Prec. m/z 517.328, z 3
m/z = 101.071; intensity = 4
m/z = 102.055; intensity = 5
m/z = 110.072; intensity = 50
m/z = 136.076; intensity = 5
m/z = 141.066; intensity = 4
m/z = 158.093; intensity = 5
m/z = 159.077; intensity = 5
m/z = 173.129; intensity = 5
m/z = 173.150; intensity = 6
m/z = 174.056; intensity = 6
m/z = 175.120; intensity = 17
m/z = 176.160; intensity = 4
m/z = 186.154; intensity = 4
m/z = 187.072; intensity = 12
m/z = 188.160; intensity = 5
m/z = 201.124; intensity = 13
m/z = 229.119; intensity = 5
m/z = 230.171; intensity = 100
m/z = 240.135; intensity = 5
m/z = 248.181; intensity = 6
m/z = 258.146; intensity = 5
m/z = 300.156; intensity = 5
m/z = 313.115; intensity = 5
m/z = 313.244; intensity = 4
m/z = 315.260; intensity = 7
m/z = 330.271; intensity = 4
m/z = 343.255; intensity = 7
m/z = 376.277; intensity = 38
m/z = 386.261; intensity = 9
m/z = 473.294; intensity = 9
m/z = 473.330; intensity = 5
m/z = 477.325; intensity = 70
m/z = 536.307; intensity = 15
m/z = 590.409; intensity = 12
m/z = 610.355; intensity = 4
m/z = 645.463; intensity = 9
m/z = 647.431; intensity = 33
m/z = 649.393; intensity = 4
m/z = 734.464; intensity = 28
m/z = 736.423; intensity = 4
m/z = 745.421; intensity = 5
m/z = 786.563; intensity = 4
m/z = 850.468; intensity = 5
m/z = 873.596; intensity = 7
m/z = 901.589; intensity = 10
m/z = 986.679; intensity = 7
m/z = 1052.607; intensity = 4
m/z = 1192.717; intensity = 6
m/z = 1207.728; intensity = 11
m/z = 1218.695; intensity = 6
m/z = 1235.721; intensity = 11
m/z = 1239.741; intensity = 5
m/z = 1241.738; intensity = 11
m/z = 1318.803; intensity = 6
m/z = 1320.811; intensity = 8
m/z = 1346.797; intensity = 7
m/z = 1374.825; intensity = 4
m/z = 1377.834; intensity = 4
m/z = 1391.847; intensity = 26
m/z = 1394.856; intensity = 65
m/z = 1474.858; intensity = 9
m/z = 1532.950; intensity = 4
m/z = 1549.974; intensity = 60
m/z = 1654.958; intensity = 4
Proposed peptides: {"[TMT6plex]-IK[TMT6plex]NSIC[Carbamidomethyl]K[TMT6plex]": 0.90}
Bond coverage: 6 of 6
Source protein: DNA-binding protein RFX7 (RFX7, Q2KHR2)
Position in protein: 49-55
Precursor neutral mass: 1548.962 Da
Residues the ladder does not order: none
Annotated peaks: cleaved tag = 230.171, a1 = 315.260, b1 = 343.255, y1 = 376.277, y2 = 536.307, y3 = 649.393, y4 = 736.423, a3 = 786.563, y5 = 850.468, a4 = 873.596, b4 = 901.589, y6 = 1207.728, p = 1549.974

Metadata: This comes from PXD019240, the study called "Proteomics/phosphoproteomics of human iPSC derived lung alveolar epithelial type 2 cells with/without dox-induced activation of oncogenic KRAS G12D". The sample was obtained from Homo sapiens. Experimental condition: strain: iPSC line with NKX2-1 GFP and SFTPC tdTomato reporters; material: iPSC-derived alveolar epithelial type 2 cells; genotype: doxycycline-inducible KRAS G12D in AAVS1; extract: whole proteome; tmt mix: doxycycline vs vehicle. The protease here was trypsin. Run on Q Exactive HF-X. Note that fragments of known charge are reported as if singly charged.